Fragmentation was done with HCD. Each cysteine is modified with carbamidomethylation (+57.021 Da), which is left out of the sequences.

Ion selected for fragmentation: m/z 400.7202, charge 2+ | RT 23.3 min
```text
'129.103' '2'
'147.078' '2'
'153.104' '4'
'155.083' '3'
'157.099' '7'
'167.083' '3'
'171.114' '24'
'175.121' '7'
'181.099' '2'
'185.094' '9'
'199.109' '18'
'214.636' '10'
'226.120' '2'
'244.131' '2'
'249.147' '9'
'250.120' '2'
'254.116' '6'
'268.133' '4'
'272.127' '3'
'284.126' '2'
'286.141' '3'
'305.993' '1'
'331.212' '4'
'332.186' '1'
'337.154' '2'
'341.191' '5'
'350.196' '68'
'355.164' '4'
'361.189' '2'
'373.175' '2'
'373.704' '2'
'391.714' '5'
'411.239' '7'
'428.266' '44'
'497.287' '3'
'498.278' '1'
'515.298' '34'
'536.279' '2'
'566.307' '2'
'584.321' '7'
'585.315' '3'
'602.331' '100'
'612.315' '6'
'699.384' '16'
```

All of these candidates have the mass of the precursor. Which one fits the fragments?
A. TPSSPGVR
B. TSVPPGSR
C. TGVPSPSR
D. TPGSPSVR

TPSSPGVR, choice A. Matched b and y ion counts: 11 for A, 3 for B, 3 for C and 5 for D.

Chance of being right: 99%
Ion assignments: [(129.103, "internal-GV-CO"), (155.083, "internal-PG"), (157.099, "internal-GV"), (167.083, "internal-PS-H2O"), (171.114, "a2"), (175.121, "y1"), (181.099, "b2-H2O"), (185.094, "internal-PS"), (199.109, "b2"), (214.636, "y4^2"), (249.147, "y5-H2O^2"), (254.116, "internal-PSS-H2O"), (268.133, "b3-H2O"), (272.127, "internal-PSS"), (286.141, "b3"), (331.212, "y3"), (341.191, "y7-H2O^2"), (350.196, "y7^2"), (355.164, "b4-H2O"), (373.175, "b4"), (391.714, "p-H2O^2"), (411.239, "y4-NH3"), (428.266, "y4"), (497.287, "y5-H2O"), (515.298, "y5"), (584.321, "y6-H2O"), (602.331, "y6"), (699.384, "y7")]